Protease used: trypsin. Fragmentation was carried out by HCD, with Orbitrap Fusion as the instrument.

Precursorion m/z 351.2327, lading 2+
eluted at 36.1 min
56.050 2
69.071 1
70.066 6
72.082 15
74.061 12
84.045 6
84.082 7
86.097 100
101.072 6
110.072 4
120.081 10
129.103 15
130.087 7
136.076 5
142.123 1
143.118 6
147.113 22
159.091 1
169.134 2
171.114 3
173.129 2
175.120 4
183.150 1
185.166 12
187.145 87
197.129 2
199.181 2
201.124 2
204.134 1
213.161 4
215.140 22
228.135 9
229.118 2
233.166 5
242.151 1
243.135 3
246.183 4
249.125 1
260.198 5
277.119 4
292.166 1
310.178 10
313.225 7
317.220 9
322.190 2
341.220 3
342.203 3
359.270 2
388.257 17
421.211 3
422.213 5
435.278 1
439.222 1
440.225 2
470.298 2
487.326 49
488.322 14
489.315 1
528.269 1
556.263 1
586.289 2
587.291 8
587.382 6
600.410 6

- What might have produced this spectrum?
  TLVALGK, high

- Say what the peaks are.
  86.097 imm L/I; 187.145 a2; 487.326 y5; 147.113 y1; 215.140 b2; 388.257 y4; 129.103 y1-H2O; 72.082 imm V; 185.166 LV-CO internal; 74.061 a1; 317.220 y3; 130.087 y1-NH3; 84.082 imm K-NH3; 600.410 y6; 143.118 VA-CO internal; 213.161 LV internal; 171.114 VA internal; 341.220 VALG internal; 470.298 y5-NH3; 197.129 b2-H2O; 204.134 y2; 242.151 ALG internal

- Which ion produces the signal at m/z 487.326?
  For m/z 487.326, the assignment is y5: the last 5 residues (VALGK), charge 1+.

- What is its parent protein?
  Zinc finger protein 318 (ZNF318, Q5VUA4), residues 1649 to 1655.

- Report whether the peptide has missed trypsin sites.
  The peptide contains none.

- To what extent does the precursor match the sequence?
  The expected m/z is 351.2314, making the error +3.6 ppm.